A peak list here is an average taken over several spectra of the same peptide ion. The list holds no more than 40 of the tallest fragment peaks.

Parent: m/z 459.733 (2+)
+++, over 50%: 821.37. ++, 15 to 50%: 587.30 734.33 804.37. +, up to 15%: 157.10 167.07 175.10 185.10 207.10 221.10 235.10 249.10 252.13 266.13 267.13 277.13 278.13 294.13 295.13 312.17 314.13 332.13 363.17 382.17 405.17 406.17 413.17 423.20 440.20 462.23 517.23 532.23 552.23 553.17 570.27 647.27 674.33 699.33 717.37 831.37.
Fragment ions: 175.10 [y1], 312.17 [y2], 440.20 [y3], 587.30 [y4], 734.33 [y5], 821.37 [y6], 185.10 [b2], 332.13 [b3], 295.13 [y2-NH3], 423.20 [y3-NH3], 570.27 [y4-NH3], 717.37 [y5-NH3], 804.37 [y6-NH3], 167.07 [b2-H2O], 314.13 [b3-H2O]
Likeliest peptide: PSFFQHR (0.99)
Mods: none
Bond coverage: 6 of 6
Residues the ladder does not order: none

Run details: The specimen is from Rattus norvegicus. Ion dissociation was performed by CID. Expect fragment mass errors of up to 0.5 m/z.